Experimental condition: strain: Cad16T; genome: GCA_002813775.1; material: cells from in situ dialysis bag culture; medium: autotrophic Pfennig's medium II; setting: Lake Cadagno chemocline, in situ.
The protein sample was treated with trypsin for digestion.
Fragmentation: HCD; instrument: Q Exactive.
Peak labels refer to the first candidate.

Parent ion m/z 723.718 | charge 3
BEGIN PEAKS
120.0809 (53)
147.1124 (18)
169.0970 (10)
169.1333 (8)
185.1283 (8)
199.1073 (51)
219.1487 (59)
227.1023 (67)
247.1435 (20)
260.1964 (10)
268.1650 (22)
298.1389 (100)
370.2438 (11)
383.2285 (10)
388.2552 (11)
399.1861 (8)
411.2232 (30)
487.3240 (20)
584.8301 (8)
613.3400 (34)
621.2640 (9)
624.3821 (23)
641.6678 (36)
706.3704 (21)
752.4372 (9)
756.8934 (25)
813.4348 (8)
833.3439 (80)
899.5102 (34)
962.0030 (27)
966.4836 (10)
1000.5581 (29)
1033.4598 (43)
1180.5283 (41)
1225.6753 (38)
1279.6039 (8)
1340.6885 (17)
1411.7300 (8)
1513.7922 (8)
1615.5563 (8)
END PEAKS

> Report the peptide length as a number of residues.
20 residues long.

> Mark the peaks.
y1 +K = 147.1124; y2 +I = 260.1964; y3 +Q = 388.2552; y4 +V = 487.3240; y5 +H = 624.3821; y6 +Q = 752.4372; y7 +F = 899.5102; y8 +T = 1000.5581; y10++ +PA = 584.8301; y11 +G = 1225.6753; y11++ = 613.3400; y12 +D = 1340.6885; y13 +A = 1411.7300; y13++ = 706.3704; y14++ +T = 756.8934; y15++ +L = 813.4348; y18++ +PEA = 962.0030; y18+++ = 641.6678; b2 +VF = 247.1435; y3-H2O = 370.2438; a2 = 219.1487; int. PA = 169.0970; int. AL = 185.1283; int. PE-CO = 199.1073; int. PE = 227.1023; int. PEA = 298.1389; int. PEAL = 411.2232; Imm-F = 120.0809

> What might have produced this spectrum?
  VFPEALTADGPATFQHVQIK	confident, 99%